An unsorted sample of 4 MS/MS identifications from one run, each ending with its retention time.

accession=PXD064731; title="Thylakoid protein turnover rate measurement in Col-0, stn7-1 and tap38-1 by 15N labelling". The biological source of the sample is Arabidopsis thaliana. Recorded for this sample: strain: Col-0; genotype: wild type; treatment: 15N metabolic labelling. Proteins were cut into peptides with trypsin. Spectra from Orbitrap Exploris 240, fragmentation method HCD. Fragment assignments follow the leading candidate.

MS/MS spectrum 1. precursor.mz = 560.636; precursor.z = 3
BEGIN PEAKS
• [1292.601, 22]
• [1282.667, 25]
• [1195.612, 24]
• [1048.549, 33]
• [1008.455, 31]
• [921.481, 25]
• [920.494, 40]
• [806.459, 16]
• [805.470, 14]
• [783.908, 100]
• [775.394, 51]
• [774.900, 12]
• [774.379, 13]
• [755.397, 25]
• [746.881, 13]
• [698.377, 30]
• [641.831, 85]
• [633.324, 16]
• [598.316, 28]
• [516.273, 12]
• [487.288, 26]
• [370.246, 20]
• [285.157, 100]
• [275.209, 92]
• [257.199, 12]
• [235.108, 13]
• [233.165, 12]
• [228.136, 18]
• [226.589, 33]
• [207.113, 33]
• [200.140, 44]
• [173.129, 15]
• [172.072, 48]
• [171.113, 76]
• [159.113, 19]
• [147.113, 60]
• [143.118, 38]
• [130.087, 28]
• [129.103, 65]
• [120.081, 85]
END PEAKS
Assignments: {"y1 +K": 147.11, "y2 +K": 275.21, "y4 +PN(+0.98)": 487.29, "y6 +YR": 806.46, "y7 +N": 920.49, "y8 +Q": 1048.55, "y9++ +F": 598.32, "y10 +S": 1282.67, "y10++": 641.83, "y11++ +L": 698.38, "y12++ +N": 755.40, "y13++ +G": 783.91, "b2 +IG": 171.11, "b3 +N": 285.16, "y1-H2O": 129.10, "y1-NH3": 130.09, "y2-H2O": 257.20, "y8-NH3++": 516.27, "y10-NH3++": 633.32, "y12-NH3++": 746.88, "y13-H2O++": 774.90, "y13-NH3++": 775.39, "a2": 143.12, "int GN": 172.07, "int NL-CO": 200.14, "int SF-CO": 207.11, "int NL": 228.14, "int SF": 235.11, "F immonium": 120.08}
Potential peptides:
1. IGNLSFQNYRPN(+0.98)KK - 98%
Retention time: 26.0 min

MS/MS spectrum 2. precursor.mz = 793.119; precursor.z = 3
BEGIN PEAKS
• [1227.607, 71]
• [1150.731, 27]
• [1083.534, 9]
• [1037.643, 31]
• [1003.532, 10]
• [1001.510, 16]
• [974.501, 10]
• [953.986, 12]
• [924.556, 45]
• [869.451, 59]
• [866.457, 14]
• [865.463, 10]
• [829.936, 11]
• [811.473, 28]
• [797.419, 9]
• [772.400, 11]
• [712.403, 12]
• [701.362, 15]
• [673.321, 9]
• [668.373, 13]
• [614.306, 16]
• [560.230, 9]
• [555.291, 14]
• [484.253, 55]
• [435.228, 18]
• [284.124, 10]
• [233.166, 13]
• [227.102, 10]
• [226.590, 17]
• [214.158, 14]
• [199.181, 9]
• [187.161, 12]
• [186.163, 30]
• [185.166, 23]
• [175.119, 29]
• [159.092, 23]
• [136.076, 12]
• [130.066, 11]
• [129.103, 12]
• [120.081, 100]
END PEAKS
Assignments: {"y1 +R": 175.12, "y4 +PPD": 484.25, "y5 +A": 555.29, "y6 +L": 668.37, "y7 +E": 797.42, "y9 +GF": 1001.51, "y11 +PE": 1227.61, "y11++": 614.31, "b8": 712.40, "b9 +V": 811.47, "b10 +L": 924.56, "b11 +I": 1037.64, "b12 +L": 1150.73, "b3-H2O++": 120.08, "int PE": 227.10, "int PEG": 284.12, "int PEGFEL": 673.32}
Potential peptides:
1. KGALN(+0.98)VGAVLILPEGFELAPPDR - 90%
Retention time: 79.8 min

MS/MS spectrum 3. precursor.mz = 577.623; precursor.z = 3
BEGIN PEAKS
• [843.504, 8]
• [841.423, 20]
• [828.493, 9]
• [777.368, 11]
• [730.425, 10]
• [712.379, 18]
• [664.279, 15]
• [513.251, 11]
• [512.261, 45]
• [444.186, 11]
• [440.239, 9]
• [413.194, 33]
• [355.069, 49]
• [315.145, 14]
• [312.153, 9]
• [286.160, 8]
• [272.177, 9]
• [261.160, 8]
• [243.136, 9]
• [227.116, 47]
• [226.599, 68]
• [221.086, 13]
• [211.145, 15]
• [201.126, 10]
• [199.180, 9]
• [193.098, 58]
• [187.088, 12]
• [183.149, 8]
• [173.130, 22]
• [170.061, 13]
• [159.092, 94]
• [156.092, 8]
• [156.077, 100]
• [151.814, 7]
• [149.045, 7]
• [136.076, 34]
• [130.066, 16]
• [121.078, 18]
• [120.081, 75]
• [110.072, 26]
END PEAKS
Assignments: {"y1 +H": 156.08, "y2 +A": 227.12, "y3 +W": 413.19, "y4 +V": 512.26, "y6 +SI": 712.38, "y7 +E": 841.42, "b5": 664.28, "b6 +L": 777.37, "a2": 193.10, "int SI-CO": 173.13, "int SI": 201.13, "int EL": 243.14, "int WQ": 315.15, "int WQE": 444.19, "H immonium": 110.07, "Y immonium": 136.08, "W immonium": 159.09}
Potential peptides:
1. GYWQELIESIVWAH - 99%
Retention time: 99.3 min

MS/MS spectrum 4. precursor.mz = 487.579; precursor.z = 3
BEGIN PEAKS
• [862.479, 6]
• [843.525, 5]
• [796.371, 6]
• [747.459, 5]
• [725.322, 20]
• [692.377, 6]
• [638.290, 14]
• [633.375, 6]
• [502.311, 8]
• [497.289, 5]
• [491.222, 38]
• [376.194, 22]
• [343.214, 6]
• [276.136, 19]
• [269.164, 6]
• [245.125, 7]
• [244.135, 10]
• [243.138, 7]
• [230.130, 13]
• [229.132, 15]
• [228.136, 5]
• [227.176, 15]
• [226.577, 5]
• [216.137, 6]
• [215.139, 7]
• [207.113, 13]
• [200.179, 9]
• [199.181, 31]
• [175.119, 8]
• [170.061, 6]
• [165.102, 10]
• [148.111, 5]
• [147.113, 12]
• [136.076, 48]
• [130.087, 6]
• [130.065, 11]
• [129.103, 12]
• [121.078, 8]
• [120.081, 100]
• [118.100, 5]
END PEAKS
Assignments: {"y1 +R": 175.12, "y3 +NS": 376.19, "y4 +N(+0.98)": 491.22, "y5 +F": 638.29, "y6 +S": 725.32, "b2 +LI": 227.18, "y2-NH3": 245.13, "a2": 199.18, "int FQ": 276.14, "F immonium": 120.08, "Y immonium": 136.08}
Potential peptides:
1. LIFQYASFN(+0.98)NSR - 98%
Retention time: 55.2 min